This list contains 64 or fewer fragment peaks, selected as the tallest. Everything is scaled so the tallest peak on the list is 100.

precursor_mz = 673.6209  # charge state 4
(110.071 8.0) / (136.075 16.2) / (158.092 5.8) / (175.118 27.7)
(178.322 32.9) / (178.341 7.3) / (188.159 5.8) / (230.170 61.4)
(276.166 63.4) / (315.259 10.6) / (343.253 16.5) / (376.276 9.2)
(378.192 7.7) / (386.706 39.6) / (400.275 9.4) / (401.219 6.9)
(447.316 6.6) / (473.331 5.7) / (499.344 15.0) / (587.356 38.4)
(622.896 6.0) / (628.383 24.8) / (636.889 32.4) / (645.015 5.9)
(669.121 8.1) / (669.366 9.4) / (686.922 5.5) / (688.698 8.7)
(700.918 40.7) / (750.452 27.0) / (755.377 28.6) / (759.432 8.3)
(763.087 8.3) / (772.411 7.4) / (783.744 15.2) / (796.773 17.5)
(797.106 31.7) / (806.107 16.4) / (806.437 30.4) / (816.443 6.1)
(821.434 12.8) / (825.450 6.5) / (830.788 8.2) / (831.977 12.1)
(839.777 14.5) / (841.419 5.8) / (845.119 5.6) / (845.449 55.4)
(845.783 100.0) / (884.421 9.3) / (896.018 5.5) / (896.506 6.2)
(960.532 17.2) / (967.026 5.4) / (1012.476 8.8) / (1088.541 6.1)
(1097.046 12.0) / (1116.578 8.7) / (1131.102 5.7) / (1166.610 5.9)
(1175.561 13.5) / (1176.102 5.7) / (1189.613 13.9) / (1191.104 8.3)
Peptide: [+229.1629]-LGVEMGK[+229.1629]VQVYQEPNRETR (99%)
Formula: C111[13C]8H197N31[15N]2O35S | Theoretical neutral mass: 2690.4580 Da | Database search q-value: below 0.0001 | Protein's organism: Homo sapiens
Ions assigned: 175.118: y1 | 276.166: y2 | 772.411: y6 | 386.706: y6^2 | 967.026: y14^2 | 645.015: y14^3 | 688.698: y15^3 | 783.744: y18^3 | 343.253: b1 | 400.275: b2 | 499.344: b3 | 628.383: b4 | 759.432: b5 | 816.443: b6 | 587.356: b7^2 | 636.889: b8^2 | 700.918: b9^2 | 750.452: b10^2 | 831.977: b11^2 | 896.018: b12^2 | 960.532: b13^2 | 763.087: b16^3 | 806.107: b17^3 | 839.777: b18^3 | 158.092: y1-17 | 755.377: y6-17 | 378.192: y6-17^2 | 884.421: y7-17 | 1012.476: y8-17 | 1088.541: y16-17^2 | 1166.610: y18-17^2 | 315.259: a1 | 669.121: precursor-18^4 | 669.366: precursor-17^4 | 136.075: Imm-Y | 230.170: tag ion | 806.437: b17^3 M+1

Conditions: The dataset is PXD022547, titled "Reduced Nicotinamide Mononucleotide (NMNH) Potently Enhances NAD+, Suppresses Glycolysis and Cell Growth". Source species: Homo sapiens. Conditions of this sample: material: cultured cells. Proteins were digested with trypsin. The mass spectrometer used was Orbitrap Fusion Lumos, with HCD as the fragmentation method.